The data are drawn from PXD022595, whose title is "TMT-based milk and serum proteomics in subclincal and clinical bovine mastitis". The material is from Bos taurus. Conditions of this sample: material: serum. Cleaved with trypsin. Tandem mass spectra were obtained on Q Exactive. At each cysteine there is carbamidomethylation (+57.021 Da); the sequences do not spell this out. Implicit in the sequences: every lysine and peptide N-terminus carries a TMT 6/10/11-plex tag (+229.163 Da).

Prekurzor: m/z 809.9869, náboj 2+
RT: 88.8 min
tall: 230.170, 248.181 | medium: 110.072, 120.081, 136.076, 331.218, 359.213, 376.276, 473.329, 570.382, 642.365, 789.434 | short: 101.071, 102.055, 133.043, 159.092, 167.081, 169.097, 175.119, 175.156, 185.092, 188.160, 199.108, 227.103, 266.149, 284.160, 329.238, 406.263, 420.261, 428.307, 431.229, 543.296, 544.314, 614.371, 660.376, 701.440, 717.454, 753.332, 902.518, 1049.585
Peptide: EPSVFIFPPK (prob. 0.99)
Mods: only the fixed ones
Theoretical neutral mass: 1617.9536 Da
Precursor mass error: +3.5 ppm
Matched intensity: 61%
Ion assignments:
m/z 230.170: intact tag
m/z 120.081: imm. F
m/z 570.382: y3
m/z 376.276: y1
m/z 359.213: b1
m/z 473.329: y2
m/z 331.218: a1
m/z 789.434: b5
m/z 642.365: b4
m/z 902.518: b6
m/z 717.454: y4
m/z 1049.585: b7
m/z 544.314: PSVFI internal
m/z 543.296: b3
m/z 614.371: a4
m/z 284.160: PSV internal
m/z 185.092: PS internal
m/z 431.229: PSVF internal
m/z 102.055: imm. E
m/z 167.081: PS-18 internal
m/z 266.149: PSV-18 internal